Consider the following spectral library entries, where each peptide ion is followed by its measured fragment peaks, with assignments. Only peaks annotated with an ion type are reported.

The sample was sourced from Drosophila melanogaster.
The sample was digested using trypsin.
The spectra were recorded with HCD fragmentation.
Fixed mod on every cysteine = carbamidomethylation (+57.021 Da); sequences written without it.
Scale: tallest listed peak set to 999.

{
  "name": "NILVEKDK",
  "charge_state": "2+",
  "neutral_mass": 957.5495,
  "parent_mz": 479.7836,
  "peaks": [[200.140, 999, "a2"], [731.433, 700, "y6"], [129.103, 564, "y1-H2O"], [147.113, 306, "y1"], [618.348, 254, "y5"], [228.135, 222, "b2"], [130.087, 198, "y1-NH3"], [519.278, 115, "y4"], [390.235, 93, "y3"], [341.220, 87, "b3"], [262.140, 55, "y2"], [501.269, 45, "y4-H2O"]]
}
Match confidence: 99%

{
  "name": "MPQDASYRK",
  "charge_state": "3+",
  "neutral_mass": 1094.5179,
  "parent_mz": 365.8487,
  "peaks": [[104.054, 999, "imm M"], [739.380, 628, "y6"], [867.436, 419, "y7"], [624.349, 315, "y5"], [129.103, 294, "y1-H2O"], [226.120, 288, "int(PQ)"], [482.749, 287, "y8²⁺"], [553.313, 210, "y4"], [341.148, 201, "int(PQD)"], [198.125, 192, "int(PQ-CO)"], [425.216, 178, "y7-H2O²⁺"], [466.279, 161, "y3"], [136.076, 155, "imm Y"], [147.113, 140, "y1"], [425.710, 121, "y7-NH3²⁺"], [850.411, 117, "y7-NH3"], [130.087, 94, "y1-NH3"], [101.072, 66, "imm Q"], [434.221, 65, "y7²⁺"], [472.189, 64, "b4"], [312.678, 58, "y5²⁺"], [244.094, 51, "int(QD)"], [303.216, 51, "y2"], [412.184, 45, "int(PQDA)"], [370.193, 44, "y6²⁺"], [277.160, 43, "y4²⁺"], [322.169, 41, "y8³⁺"], [187.072, 40, "int(DA)"], [112.088, 38, "imm R-NH3"], [849.421, 34, "y7-H2O"]]
}
Match confidence: 99%

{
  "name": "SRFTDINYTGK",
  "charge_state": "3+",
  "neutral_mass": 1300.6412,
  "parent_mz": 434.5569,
  "peaks": [[607.286, 999, "b5"], [582.291, 253, "y5"], [129.103, 246, "y1-H2O"], [136.076, 237, "imm Y"], [305.183, 204, "y3"], [147.113, 188, "y1"], [204.135, 185, "y2"], [468.247, 170, "y4"], [565.264, 162, "y5-NH3"], [578.274, 148, "b10²⁺"], [130.087, 102, "y1-NH3"], [120.082, 100, "imm F"], [227.115, 84, "b2-NH3"], [720.371, 82, "b6"], [244.142, 72, "b2"], [834.414, 63, "b7"], [492.258, 60, "b4"], [186.124, 52, "y2-H2O"], [391.210, 52, "b3"], [250.120, 50, "int(NY-CO)"], [278.115, 49, "int(NY)"], [228.135, 40, "int(IN)"], [474.251, 36, "b4-H2O"], [217.083, 35, "int(TD)"]]
}
Match confidence: 99%

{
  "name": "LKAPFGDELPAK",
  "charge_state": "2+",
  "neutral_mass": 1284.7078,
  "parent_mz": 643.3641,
  "peaks": [[129.103, 999, "y1-H2O"], [973.503, 675, "y9"], [1044.541, 442, "y10"], [242.187, 350, "b2"], [313.224, 310, "b3"], [315.204, 222, "y3"], [659.306, 134, "int(PFGDEL)"], [876.450, 113, "y8"], [487.255, 109, "y9²⁺"], [417.179, 90, "int(PFGD)"], [295.214, 87, "b3-H2O"], [428.288, 82, "y4"], [147.113, 76, "y1"], [120.081, 75, "imm F"], [557.332, 57, "y5"], [546.221, 56, "int(PFGDE)"], [522.774, 46, "y10²⁺"], [225.161, 36, "b2-NH3"], [1026.532, 33, "y10-H2O"], [130.087, 33, "y1-NH3"], [200.140, 30, "y2-H2O"], [586.823, 28, "y11²⁺"], [218.151, 28, "y2"]]
}
Match confidence: 99%

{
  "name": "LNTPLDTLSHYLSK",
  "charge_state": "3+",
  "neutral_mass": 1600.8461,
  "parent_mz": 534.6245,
  "peaks": [[228.135, 999, "b2"], [1063.545, 813, "y9"], [234.146, 612, "y2"], [734.388, 609, "y6"], [129.103, 518, "y1-H2O"], [211.109, 483, "b2-NH3"], [147.113, 428, "y1"], [948.518, 400, "y8"], [110.072, 372, "imm H"], [510.294, 318, "y4"], [329.183, 317, "b3"], [637.844, 287, "y11²⁺+i"], [326.171, 287, "int(PLD)"], [1176.625, 283, "y10"], [130.087, 279, "y1-NH3"], [200.140, 274, "a2"], [136.076, 251, "imm Y"], [347.230, 242, "y3"], [427.219, 241, "int(TPLD)"], [637.348, 233, "y11²⁺"], [847.471, 221, "y7"], [647.354, 195, "y5"], [409.211, 139, "b4-NH3"]]
}
Match confidence: 99%